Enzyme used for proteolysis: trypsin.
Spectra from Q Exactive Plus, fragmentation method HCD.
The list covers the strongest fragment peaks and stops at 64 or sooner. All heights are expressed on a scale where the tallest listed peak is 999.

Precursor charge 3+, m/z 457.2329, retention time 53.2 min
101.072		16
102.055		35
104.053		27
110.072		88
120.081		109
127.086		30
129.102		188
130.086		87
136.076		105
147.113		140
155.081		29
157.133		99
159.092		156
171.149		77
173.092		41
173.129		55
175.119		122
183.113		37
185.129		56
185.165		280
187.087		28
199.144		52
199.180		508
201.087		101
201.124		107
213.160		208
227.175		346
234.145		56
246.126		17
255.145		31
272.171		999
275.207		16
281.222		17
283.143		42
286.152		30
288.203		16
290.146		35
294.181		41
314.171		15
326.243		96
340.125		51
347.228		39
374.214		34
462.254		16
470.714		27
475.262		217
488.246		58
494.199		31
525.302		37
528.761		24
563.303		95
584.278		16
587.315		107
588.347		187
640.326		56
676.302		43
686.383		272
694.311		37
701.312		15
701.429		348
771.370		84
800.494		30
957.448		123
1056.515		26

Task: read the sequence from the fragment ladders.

Precursor (3+) at m/z 457.2329: neutral mass 1368.677 Da.

y series, read from the C-terminus, beginning at water plus a proton (19.018):
y1 147.113: +128.095 = K
y2 275.207: +128.094 = K
y4 525.302: +250.095 = a gap that could be S + Y
y5 640.326: +115.024 = D
y6 771.370: +131.044 = M
y7 957.448: +186.078 = W
y8 1056.515: +99.067 = V
Intact peptide (MH+) less the final y ion: 313.17 = unidentified residues

From the N-terminus, the b series, with one proton (1.007) as its origin:
b2 185.129: +184.122 = a gap that could be A + L/I
b3 314.171: +129.042 = E

That gives [184.122 Da]EVWMD[250.095 Da]KK; these steps do not settle the rest.

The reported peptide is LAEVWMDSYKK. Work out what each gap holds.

LA weighs 184.121, for the gap of 184.122.
SY weighs 250.095, for the gap of 250.095.
Calculated mass 1368.675 Da; observed 1368.677 Da.

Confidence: high, 99%
Ions assigned: 147.113 is y1; 275.207 is y2; 525.302 is y4; 640.326 is y5; 771.370 is y6; 957.448 is y7; 1056.515 is y8; 528.761 is y8²⁺; 185.129 is b2; 314.171 is b3; 129.102 is y1-H2O; 130.086 is y1-NH3; 470.714 is y7-NH3²⁺; 584.278 is y9-H2O²⁺; 157.133 is a2; 102.055 is imm. E; 104.053 is imm. M; 136.076 is imm. Y; 159.092 is imm. W
Probably co-isolated: LVIITAGAR, 2+, precursor 457.30. Ions: 175.119 is y1; 213.160 is b2; 326.243 is b3; 374.214 is y4; 475.262 is y5; 588.347 is y6; 701.429 is y7; 800.494 is y8